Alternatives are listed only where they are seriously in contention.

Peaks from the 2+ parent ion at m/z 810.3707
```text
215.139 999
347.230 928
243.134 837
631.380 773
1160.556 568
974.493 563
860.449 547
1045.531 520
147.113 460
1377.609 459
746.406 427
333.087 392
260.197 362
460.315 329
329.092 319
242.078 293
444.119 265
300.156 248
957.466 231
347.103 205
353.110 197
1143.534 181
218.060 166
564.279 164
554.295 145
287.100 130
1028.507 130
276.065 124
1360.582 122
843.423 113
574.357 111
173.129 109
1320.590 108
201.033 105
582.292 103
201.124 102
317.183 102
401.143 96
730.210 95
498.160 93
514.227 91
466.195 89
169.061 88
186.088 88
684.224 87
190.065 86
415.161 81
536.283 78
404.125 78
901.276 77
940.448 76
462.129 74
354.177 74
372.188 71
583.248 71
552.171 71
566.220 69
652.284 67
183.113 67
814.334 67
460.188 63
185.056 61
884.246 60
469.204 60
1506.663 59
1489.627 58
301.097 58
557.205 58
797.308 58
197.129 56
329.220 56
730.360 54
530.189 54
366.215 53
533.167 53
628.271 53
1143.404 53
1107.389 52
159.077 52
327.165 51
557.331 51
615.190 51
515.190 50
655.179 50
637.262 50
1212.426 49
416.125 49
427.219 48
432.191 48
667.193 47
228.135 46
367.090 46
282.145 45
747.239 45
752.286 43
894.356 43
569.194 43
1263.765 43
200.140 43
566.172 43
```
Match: LEGC[Carbamidomethyl]DANNDGNISIK
Confidence: 99%
Modified residues: carbamidomethylation on C4; Theoretical neutral mass: 1618.7257 Da; Explained intensity: 75%; Source protein: SPARC (ost-1, P34714); Position in protein: 233-247; Measured neutral mass: 1618.727 Da; Peptide ends: one end was not made by the enzyme
Peak identities: [(147.113, "y1"), (260.197, "y2"), (347.230, "y3"), (460.315, "y4"), (574.357, "y5"), (631.380, "y6"), (746.406, "y7"), (860.449, "y8"), (974.493, "y9"), (1045.531, "y10"), (1160.556, "y11"), (1320.590, "y12"), (1377.609, "y13"), (1506.663, "y14"), (243.134, "b2"), (300.156, "b3"), (460.188, "b4"), (329.220, "y3-H2O"), (557.331, "y5-NH3"), (843.423, "y8-NH3"), (957.466, "y9-NH3"), (1028.507, "y10-NH3"), (1143.534, "y11-NH3"), (652.284, "y12-NH3 2+"), (1360.582, "y13-NH3"), (1489.627, "y14-NH3"), (282.145, "b3-H2O"), (557.205, "b5-H2O"), (1143.404, "b11-NH3"), (215.139, "a2"), (432.191, "a4"), (173.129, "internal-IS-CO"), (183.113, "internal-IS-H2O"), (186.088, "internal-AN"), (190.065, "internal-GC[Carbamidomethyl]-CO"), (200.140, "internal-NI-CO"), (201.124, "internal-IS"), (218.060, "internal-GC[Carbamidomethyl]"), (228.135, "internal-NI"), (276.065, "internal-C[Carbamidomethyl]D"), (287.100, "internal-NDG"), (329.092, "internal-EGC[Carbamidomethyl]-H2O"), (333.087, "internal-GC[Carbamidomethyl]D"), (347.103, "internal-EGC[Carbamidomethyl]"), (372.188, "internal-GNIS"), (401.143, "internal-NNDG"), (404.125, "internal-GC[Carbamidomethyl]DA"), (415.161, "internal-DANN"), (462.129, "internal-EGC[Carbamidomethyl]D")]

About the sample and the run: The sample was taken from Caenorhabditis elegans. Experimental condition: strain: syp-4::ha(ie29); gfp::cosa-1(meIs8); genotype: HA-tagged SYP-4, GFP-tagged COSA-1; material: meiotic nuclei from germline; time: young adult (48 hours after L1); medium: peptone-enriched nematode growth medium with E. coli OP50; treatment: bait: anti-HA antibody (SYP-4::HA); extract: anti-HA immunoprecipitation, in-gel digestion. Enzyme: chymotrypsin.